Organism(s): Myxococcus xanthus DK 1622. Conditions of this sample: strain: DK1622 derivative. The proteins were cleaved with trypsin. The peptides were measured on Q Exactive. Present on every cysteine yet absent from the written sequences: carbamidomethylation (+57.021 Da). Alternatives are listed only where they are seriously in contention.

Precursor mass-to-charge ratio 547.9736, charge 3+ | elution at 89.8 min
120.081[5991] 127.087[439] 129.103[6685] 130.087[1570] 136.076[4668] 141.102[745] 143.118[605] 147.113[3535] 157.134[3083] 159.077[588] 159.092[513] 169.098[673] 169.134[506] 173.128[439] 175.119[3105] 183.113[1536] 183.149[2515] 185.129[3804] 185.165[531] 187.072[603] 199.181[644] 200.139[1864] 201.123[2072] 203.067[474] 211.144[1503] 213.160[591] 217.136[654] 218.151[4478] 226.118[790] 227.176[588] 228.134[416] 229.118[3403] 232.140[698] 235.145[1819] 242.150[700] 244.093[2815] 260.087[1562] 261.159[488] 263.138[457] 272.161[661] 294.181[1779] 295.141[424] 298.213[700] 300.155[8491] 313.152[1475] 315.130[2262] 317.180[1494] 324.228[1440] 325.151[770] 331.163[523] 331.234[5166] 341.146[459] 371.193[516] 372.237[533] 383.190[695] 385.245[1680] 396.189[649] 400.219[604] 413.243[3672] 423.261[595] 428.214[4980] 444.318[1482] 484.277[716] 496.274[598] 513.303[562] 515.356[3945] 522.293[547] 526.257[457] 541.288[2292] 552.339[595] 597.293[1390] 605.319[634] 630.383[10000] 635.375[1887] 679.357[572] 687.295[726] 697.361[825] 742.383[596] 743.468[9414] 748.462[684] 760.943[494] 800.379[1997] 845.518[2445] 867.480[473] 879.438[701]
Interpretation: IADQISDGVLDAIIAK, probability 99%
Theoretical neutral mass: 1640.8985 Da
Precursor error: +0.3 ppm
Bond coverage: 11 of 15
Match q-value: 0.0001
From protein: S-adenosylmethionine synthase (metK, Q1CY83)
Order not fixed by the main ion series: I1-A2, I5-G8
Fragment assignments: y1 147.11 | y2 218.15 | y3 331.23 | y4 444.32 | y5 515.36 | y6 630.38 | y7 743.47 | y7 2+ 372.24 | b2 185.13 | b3 300.16 | b4 428.21 | b8 800.38 | y1-H2O 129.10 | y1-NH3 130.09 | y2-H2O 200.14 | y2-NH3 201.12 | a2 157.13 | a3 272.16 | a4 400.22 | internal AD-CO 159.08 | internal VL-CO 185.17 | internal AD 187.07 | internal II-CO 199.18 | internal SD 203.07 | internal VL 213.16 | internal II 227.18 | internal LD 229.12 | internal QI 242.15 | internal DQ 244.09 | internal SDG 260.09 | internal AII 298.21 | internal ADQ 315.13 | internal LDAI 413.24